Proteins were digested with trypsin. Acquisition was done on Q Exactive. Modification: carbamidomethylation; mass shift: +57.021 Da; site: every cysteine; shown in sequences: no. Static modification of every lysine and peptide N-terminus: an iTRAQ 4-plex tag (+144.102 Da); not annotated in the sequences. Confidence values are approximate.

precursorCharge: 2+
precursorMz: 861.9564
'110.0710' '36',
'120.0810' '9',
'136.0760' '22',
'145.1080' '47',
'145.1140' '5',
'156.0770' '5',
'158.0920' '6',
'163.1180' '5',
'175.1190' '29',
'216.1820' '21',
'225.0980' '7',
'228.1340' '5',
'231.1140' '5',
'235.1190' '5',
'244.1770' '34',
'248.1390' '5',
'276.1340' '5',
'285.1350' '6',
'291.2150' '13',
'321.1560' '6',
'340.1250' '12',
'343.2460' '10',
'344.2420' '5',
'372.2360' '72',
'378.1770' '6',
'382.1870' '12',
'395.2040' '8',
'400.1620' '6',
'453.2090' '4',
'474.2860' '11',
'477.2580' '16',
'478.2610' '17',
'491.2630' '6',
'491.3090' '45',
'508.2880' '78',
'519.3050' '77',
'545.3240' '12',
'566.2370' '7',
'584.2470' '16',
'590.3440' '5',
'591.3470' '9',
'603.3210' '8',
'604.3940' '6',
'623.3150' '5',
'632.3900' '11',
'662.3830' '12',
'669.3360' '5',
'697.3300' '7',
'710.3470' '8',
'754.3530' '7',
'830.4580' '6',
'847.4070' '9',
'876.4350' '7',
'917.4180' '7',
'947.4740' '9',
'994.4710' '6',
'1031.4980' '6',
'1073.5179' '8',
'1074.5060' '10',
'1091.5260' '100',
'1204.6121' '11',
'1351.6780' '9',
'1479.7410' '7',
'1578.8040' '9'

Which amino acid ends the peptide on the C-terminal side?
R = arginine.

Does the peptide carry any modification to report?
The answer is no.

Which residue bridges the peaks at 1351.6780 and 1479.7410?
Gap of 128.0630 observed, consistent with residue mass 128.0586 for glutamine (Q).

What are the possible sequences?
  VQFIPFHSDLGYR | secure

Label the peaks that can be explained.
y1 = 175.1190 | y3 = 395.2040 | y4 = 508.2880 | y5 = 623.3150 | y6 = 710.3470 | y7 = 847.4070 | y8 = 994.4710 | y9 = 1091.5260 | y10 = 1204.6121 | y11 = 1351.6780 | y12 = 1479.7410 | b1 = 244.1770 | b2 = 372.2360 | b3 = 519.3050 | b4 = 632.3900 | y1-17 = 158.0920 | y2-17 = 321.1560 | y3-17 = 378.1770 | y4-17 = 491.2630 | y9-18 = 1073.5179 | y9-17 = 1074.5060 | a1 = 216.1820 | a2 = 344.2420 | a3 = 491.3090 | a4 = 604.3940 | int(HS) = 225.0980 | int(QF-28) = 248.1390 | int(QF) = 276.1340 | int(FH) = 285.1350 | int(HSD) = 340.1250 | int(PFH) = 382.1870 | int(HSDL) = 453.2090 | int(PFHSD) = 584.2470 | int(PFHSDL) = 697.3300 | imm(H) = 110.0710 | imm(F) = 120.0810 | imm(Y) = 136.0760 | cleaved tag = 145.1080

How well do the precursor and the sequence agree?
Theoretical m/z 861.9578; mass error -1.7 ppm.